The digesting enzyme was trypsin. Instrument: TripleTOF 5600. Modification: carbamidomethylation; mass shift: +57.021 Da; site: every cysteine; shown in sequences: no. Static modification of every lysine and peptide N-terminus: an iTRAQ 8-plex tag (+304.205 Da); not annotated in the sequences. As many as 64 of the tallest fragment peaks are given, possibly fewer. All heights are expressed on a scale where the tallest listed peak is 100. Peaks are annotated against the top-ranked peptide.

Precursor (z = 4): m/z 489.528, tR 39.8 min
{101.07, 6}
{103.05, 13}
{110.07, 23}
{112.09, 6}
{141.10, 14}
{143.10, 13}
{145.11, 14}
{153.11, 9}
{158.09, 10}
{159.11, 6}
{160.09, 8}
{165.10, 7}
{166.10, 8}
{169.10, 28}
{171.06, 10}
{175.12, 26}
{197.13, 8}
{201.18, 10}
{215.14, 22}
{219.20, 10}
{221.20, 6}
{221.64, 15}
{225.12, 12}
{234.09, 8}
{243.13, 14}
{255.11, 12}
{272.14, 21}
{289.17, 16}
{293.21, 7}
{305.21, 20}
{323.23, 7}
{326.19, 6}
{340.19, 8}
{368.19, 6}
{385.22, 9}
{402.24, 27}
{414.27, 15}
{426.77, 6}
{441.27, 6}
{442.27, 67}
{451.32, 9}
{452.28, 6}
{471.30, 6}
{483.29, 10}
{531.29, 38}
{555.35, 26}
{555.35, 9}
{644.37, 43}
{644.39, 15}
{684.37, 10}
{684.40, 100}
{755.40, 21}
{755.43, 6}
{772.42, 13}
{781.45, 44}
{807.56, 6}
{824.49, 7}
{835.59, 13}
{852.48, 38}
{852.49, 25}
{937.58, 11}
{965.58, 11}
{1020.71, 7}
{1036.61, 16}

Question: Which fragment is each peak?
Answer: 175.12 [y1+] | 289.17 [y2+] | 402.24 [y3+] | 531.29 [y4+] | 644.37 [y5+] | 772.42 [y6+] | 442.27 [b1+] | 221.64 [b1++] | 555.35 [b2+] | 684.40 [b3+] | 781.45 [b4+] | 852.49 [b5+] | 965.58 [b6+] | 483.29 [b6++] | 1036.61 [b7+] | 158.09 [y1-NH3+] | 272.14 [y2-NH3+] | 385.22 [y3-NH3+] | 755.40 [y6-NH3+] | 414.27 [a1+] | 824.49 [a5+] | 937.58 [a6+] | 141.10 [internal-PA-CO] | 169.10 [internal-PA] | 225.12 [internal-LE-H2O] | 243.13 [internal-LE] | 110.07 [H immonium] | 112.09 [R-NH3 immonium] | 305.21 [cleaved tag]

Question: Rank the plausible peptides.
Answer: HLEPALAFQLELNR - 0.99

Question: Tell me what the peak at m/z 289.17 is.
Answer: mz=289.17; ion=y2+; description=the last 2 residues (NR), charge 1+